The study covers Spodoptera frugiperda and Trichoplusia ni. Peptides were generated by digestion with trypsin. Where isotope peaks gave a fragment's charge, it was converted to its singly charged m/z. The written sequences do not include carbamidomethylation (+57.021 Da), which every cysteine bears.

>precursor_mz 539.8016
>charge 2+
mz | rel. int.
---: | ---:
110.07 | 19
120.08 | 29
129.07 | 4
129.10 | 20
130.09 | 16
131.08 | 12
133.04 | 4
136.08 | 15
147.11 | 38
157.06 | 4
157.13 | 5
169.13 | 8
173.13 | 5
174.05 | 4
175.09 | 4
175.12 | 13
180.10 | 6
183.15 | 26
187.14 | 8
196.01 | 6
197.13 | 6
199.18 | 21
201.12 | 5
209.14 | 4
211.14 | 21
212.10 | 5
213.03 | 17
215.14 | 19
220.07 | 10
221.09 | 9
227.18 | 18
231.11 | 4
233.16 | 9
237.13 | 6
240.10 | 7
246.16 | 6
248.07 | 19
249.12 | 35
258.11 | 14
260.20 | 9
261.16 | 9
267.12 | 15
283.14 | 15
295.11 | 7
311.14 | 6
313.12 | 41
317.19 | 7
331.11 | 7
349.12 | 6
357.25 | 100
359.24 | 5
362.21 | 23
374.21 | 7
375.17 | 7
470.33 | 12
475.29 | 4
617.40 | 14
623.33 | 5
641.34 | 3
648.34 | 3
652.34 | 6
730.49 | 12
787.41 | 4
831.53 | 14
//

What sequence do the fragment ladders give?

Taking the precursor at m/z 539.8016 with its charge of 2+, we get a neutral mass of 1077.589 Da.

y series, reading in from the C-terminus, initial value water plus a proton (19.018):
y1 147.11: +128.09 = K
y2 260.20: +113.09 = L/I
y3 357.25: +97.05 = P
y4 470.33: +113.08 = L/I
y5 617.40: +147.07 = F
y6 730.49: +113.09 = L/I
y7 831.53: +101.04 = T
Remainder from the last y ion to MH+: 247.07 = a gap (could be C(+57.02) + S, in either order)

b series, read from the N-terminus, starting from a proton (1.007):
b2 248.07: +247.06 = a gap (could be C(+57.02) + S, in either order)
b3 349.12: +101.05 = T

Partial sequence: {247.06}TLFLPLK. L = Leu or Ile.

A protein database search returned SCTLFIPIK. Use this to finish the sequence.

The gap of 247.06 is SC[Carbamidomethyl], calculated 247.063.
Whole peptide: calculated 1077.589 Da, measured 1077.589.

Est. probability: 0.99
Ions assigned:
mz,ion
357.25,y3+
147.11,y1+
120.08,imm(F)
362.21,internal TLF
129.10,y1-H2O+
248.07,b2+
130.09,y1-NH3+
831.53,y7+
617.40,y5+
730.49,y6+
470.33,y4+
220.07,a2+
260.20,y2+
331.11,b3-H2O+
375.17,internal CTL
349.12,b3+
133.04,imm(C(cam))
475.29,internal TLFI